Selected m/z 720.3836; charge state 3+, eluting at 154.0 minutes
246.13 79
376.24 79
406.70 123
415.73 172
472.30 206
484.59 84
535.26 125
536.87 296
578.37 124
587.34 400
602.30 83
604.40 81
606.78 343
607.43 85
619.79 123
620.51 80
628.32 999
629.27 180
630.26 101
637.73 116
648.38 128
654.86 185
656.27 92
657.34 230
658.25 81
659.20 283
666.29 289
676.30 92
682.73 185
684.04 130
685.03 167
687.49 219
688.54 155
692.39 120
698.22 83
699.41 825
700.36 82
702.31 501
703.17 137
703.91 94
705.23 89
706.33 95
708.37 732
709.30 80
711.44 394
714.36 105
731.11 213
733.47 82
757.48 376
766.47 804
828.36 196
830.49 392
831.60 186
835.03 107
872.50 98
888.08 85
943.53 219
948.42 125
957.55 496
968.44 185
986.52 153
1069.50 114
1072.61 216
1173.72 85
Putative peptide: (tmt)-ASEITVLETGTEAPEGVAR (confidence 99%)
Chemical formula: C89[13C]4H156N23[15N]O34
Precursor mass error: -1.4 ppm
Bond coverage: 8 of 18
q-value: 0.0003
Order not fixed by the main ion series: A1-V6, G10-T11, P14-V17, A18-R19
Assigned peaks: y2 at 246.13, y6 at 628.32, y7 at 699.41, y8 at 828.36, y10 at 986.52, b6 at 830.49, b7 at 943.53, b8 at 1072.61, b9 at 1173.72, b9^2 at 587.34, b11^2 at 666.29, b12^2 at 731.11, b13^2 at 766.47, b17^2 at 957.55, b9-H2O^2 at 578.37, b10-H2O^2 at 606.78, b13-H2O^2 at 757.48, y6 isotope at 629.27, y7 isotope at 700.36, b6 isotope at 831.60

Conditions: The sample was sourced from Rattus norvegicus. Sample details: strain: Han Wistar (RjHan:WI); time: 12 weeks on diet; diet: CDAA and CSAA animals mixed in one TMT plex. Digest: trypsin. Recorded with CID fragmentation (instrument: Orbitrap Fusion Lumos). The fragment scans are low resolution (about ±0.5 m/z).